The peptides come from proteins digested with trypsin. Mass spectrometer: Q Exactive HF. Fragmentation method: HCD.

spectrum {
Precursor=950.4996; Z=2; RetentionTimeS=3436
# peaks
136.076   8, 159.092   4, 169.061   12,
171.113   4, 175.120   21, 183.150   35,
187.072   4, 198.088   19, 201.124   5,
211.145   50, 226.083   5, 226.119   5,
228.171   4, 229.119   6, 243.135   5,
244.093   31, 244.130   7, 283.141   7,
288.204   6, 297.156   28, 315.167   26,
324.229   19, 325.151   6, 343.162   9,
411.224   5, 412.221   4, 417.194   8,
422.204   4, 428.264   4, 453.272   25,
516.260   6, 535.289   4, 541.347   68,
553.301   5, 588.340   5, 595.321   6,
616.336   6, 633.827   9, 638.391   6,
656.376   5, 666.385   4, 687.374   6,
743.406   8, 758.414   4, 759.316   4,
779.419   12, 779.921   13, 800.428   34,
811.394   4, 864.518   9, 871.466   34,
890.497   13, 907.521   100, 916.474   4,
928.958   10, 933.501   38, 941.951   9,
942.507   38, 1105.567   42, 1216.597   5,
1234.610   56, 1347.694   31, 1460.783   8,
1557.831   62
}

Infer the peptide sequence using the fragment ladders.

A neutral mass of 1898.985 Da follows from the precursor at m/z 950.4996 with charge 2+.

The y-ion series, read from the C-terminus, with a start of 19.018 (water plus a proton):
y2 288.204: +269.186 = a gap consistent with L/I + R
y(n) 541.347: +253.143 = a gap consistent with P + R
y(n) 656.376: +115.029 = D
y(n) 743.406: +87.030 = S
y(n) 800.428: +57.022 = G
y(n) 871.466: +71.038 = A
y(n) 942.507: +71.041 = A
y(n) 1105.567: +163.060 = Y
y(n) 1234.610: +129.043 = E
y(n) 1347.694: +113.084 = L/I
y(n) 1460.783: +113.089 = L/I
y(n) 1557.831: +97.048 = P
Subtracting the last y ion from MH+: 342.16 = a gap consistent with R + W

For the b series, read from the N-terminus and start from a proton (1.007):
b(n) 187.072: +186.065 = a gap consistent with W, or A + D, or E + G
b(n) 244.093: +57.021 = G
b(n) 343.162: +99.069 = V
b(n) 553.301: +210.139 = a gap consistent with L/I + P
b(n) 666.385: +113.084 = L/I

These steps get as far as [186.065]GVPLLEYAAGSD[253.143][269.186], leaving the gaps open. Mass does not tell L from I, so L stands for either.

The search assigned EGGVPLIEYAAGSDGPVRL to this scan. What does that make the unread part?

186.065 Da is EG, whose residues add up to 186.064.
253.143 Da is GPV, whose residues add up to 253.143.
269.186 Da is RL, whose residues add up to 269.185.
Whole peptide: calculated 1898.974 Da, measured 1898.985.

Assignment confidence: 99%
What each peak is:
imm(Y) 136.076
b2-H2O 169.061
int. PL-CO 183.150
b2 187.072
int. PL 211.145
b3-H2O 226.083
int. IE 243.135
b3 244.093
y2 288.204
a4 315.167
int. PLI 324.229
b4-H2O 325.151
b4 343.162
b5-H2O 422.204
int. PLIE 453.272
b6-H2O 535.289
y5 541.347
b6 553.301
int. PLIEY 616.336
a7 638.391
y6 656.376
b7 666.385
int. PLIEYA 687.374
y7 743.406
y15++ 779.419
y15++ iso1 779.921
y8 800.428
y9 871.466
y10 942.507
y11 1105.567
y12-H2O 1216.597
y12 1234.610
y13 1347.694
y14 1460.783
y15 1557.831